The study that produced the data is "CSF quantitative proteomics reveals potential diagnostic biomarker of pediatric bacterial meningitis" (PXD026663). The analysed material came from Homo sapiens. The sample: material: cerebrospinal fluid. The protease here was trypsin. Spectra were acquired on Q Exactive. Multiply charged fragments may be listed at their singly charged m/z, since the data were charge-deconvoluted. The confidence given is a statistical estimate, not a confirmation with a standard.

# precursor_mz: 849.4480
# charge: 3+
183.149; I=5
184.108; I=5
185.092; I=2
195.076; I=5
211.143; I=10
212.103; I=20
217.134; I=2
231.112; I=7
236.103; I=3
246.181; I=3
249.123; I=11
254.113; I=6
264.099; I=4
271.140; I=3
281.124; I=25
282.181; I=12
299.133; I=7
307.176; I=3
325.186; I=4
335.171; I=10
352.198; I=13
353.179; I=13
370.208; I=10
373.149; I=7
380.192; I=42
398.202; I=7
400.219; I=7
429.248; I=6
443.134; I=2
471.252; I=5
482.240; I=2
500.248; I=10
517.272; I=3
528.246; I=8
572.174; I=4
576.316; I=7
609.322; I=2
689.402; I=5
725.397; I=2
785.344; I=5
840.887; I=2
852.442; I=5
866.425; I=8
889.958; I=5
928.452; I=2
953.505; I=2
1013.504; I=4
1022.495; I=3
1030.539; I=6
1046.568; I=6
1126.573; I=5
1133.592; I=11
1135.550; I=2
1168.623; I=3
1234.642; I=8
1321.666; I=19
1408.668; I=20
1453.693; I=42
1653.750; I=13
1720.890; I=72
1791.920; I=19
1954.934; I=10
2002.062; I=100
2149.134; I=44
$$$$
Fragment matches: 246.181 y2 +VK; 576.316 y5 +GC[Carbamidomethyl]L; 689.402 y6 +L; 1046.568 y11; 1133.592 y12 +S; 1234.642 y13 +T; 1321.666 y14 +S; 725.397 y15(2+) +K; 1720.890 y18 +PSS; 1791.920 y19 +A; 2002.062 y21 +PL; 2149.134 y22 +F; 212.103 b2 +[Carbamidomethyl]-GP; 299.133 b3 +S; 398.202 b4 +V; 852.442 y18-NH3(2+); 281.124 b3-H2O; 380.192 b4-H2O; 184.108 a2; 271.140 a3; 370.208 a4; 183.149 int. PL-CO; 185.092 int. PS; 211.143 int. PL; 282.181 int. PLA; 400.219 int. PSSK; 429.248 int. FPLA
Rank 1: [Carbamidomethyl]-GPSVFPLAPSSKSTSGGTAALGC[Carbamidomethyl]LVK
Probability correct: 65%
Not ruled out: something unlisted - 35%
Observed mass: 2545.322 Da